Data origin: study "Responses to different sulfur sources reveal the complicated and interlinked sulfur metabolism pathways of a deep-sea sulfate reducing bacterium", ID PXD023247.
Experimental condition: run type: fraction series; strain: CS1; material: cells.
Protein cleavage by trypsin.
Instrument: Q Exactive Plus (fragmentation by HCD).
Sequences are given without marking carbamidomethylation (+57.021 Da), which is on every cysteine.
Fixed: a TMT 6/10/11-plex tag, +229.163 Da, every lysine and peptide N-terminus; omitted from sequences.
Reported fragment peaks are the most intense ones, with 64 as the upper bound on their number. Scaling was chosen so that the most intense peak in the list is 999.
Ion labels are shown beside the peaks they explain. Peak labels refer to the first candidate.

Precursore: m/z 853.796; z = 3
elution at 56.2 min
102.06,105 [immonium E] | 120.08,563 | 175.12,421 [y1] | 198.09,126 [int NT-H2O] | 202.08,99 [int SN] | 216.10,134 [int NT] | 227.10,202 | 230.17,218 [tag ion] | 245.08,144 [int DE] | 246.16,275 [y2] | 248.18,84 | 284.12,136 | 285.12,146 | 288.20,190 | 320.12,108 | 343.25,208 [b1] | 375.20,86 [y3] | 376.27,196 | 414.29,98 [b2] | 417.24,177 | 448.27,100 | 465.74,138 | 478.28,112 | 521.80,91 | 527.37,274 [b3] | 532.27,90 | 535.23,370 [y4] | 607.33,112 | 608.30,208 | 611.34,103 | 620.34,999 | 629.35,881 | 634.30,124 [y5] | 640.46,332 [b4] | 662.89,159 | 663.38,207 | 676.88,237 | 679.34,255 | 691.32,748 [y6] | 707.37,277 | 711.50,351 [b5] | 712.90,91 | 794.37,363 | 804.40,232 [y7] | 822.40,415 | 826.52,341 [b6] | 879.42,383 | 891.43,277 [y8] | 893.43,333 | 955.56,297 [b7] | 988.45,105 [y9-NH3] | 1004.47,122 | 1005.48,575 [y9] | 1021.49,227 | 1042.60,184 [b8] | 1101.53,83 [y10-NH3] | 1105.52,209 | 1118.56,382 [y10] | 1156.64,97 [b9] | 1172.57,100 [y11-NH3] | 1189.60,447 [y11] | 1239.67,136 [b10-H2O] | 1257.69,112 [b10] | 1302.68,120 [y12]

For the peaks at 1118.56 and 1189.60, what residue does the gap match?
The gap amounts to 71.04; the matching residue is alanine (A) at residue mass 71.04.

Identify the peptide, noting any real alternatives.
LALLADESNTLALNSLGVCEAR 99%
Likely interfering peptide: FACVDGPEFDGLQVDFDELR (3+), giving y2 at 288.20, y3 at 417.24, b2 at 448.27, y4 at 532.27, b3 at 608.30, y5 at 679.34, b4 at 707.37, y6 at 794.37, b5 at 822.40, b6 at 879.42, y7 at 893.43, y8 at 1021.49, b8 at 1105.52